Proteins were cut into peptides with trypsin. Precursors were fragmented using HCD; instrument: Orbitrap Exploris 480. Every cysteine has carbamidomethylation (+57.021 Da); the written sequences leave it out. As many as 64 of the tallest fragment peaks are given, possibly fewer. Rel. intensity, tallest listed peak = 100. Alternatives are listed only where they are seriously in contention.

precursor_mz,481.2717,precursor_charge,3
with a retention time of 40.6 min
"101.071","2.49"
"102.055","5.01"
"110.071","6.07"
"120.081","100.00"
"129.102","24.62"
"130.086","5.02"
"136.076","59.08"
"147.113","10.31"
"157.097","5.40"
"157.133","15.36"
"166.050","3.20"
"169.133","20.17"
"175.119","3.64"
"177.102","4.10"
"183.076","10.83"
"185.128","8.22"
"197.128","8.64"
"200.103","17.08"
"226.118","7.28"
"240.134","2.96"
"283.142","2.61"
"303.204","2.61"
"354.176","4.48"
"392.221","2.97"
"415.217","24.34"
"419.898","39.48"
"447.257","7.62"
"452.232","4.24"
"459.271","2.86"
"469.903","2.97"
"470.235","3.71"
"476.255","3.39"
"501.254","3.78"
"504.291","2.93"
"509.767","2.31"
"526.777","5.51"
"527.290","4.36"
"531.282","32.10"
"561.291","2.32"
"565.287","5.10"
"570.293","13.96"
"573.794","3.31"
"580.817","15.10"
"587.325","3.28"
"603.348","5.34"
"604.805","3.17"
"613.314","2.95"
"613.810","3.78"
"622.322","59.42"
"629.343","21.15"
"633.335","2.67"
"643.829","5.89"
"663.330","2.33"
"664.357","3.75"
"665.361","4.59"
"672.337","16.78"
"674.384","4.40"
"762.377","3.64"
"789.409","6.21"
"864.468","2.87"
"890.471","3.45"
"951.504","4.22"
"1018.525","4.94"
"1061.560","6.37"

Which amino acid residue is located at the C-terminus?
That is lysine (K).

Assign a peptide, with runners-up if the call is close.
  LAPVSGKDAGVGSGVK (99%)

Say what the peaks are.
147.113: y1 | 303.204: y3 | 447.257: y5 | 603.348: y7 | 674.384: y8 | 789.409: y9 | 1061.560: y12 | 531.282: y12++ | 580.817: y13++ | 629.343: y14++ | 419.898: y14+++ | 185.128: b2 | 129.102: y1-H2O | 130.086: y1-NH3 | 157.133: a2
Another precursor seems to contribute: VGFSTSSLHSHGVK, charge 3, m/z 481.58; its peaks: 157.097: b2 | 527.290: y5 | 664.357: y6 | 864.468: y8 | 951.504: y9